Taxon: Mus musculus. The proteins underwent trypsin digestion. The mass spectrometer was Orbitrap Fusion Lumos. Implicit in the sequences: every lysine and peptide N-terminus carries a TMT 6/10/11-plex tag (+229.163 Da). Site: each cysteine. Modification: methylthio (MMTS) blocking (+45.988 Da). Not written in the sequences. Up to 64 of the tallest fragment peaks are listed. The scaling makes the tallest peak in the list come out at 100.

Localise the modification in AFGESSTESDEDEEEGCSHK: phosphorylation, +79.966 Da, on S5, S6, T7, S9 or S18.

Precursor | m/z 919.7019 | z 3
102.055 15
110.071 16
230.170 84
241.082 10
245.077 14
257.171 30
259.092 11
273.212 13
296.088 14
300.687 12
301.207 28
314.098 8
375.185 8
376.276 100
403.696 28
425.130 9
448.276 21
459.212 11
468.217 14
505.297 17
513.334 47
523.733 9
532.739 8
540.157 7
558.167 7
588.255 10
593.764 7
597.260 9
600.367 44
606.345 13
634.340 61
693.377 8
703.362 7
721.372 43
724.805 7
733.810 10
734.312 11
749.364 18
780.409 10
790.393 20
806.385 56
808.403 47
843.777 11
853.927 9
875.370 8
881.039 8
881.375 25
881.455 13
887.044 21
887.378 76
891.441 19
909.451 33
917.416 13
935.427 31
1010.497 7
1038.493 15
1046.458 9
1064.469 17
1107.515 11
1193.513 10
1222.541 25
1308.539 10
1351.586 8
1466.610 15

Ion evidence (b7 at 909.451 and b8 at 1038.493) fits S9, not T7. Looking at b6 at 808.403, b7 at 909.451 and b8 at 1038.493, the match is with S9, not with S6. Ion(s) b5 at 721.372, b6 at 808.403 and b7 at 909.451: match for S9, no match for S5. Modified at S9: AFGESSTES(+79.97)DEDEEEGCSHK.

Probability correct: 0.99
Annotation:
  102.055 immonium E
  110.071 immonium H
  230.170 tag ion
  241.082 int. EE-H2O
  245.077 int. DE
  257.171 y2^2
  259.092 int. EE
  273.212 a1
  300.687 y3^2
  301.207 b1
  375.185 y4^2
  376.276 y1
  403.696 y5^2
  448.276 b2
  459.212 y6-H2O^2
  468.217 y6^2
  505.297 b3
  513.334 y2
  523.733 y7-H2O^2
  532.739 y7^2
  588.255 y8-H2O^2
  597.260 y8^2
  600.367 y3
  606.345 a4
  634.340 b4
  693.377 a5
  703.362 b5-H2O
  721.372 b5
  749.364 y4
  780.409 a6
  790.393 b6-H2O
  806.385 y5
  808.403 b6
  881.455 a7
  887.044 prec-H3PO4^3
  891.441 b7-H2O
  909.451 b7
  917.416 y6-H2O
  935.427 y6
  1010.497 a8
  1038.493 b8
  1046.458 y7-H2O
  1064.469 y7
  1107.515 b9-H3PO4
  1193.513 y8
  1222.541 b10-H3PO4
  1308.539 y9
  1351.586 b11-H3PO4
  1466.610 b12-H3PO4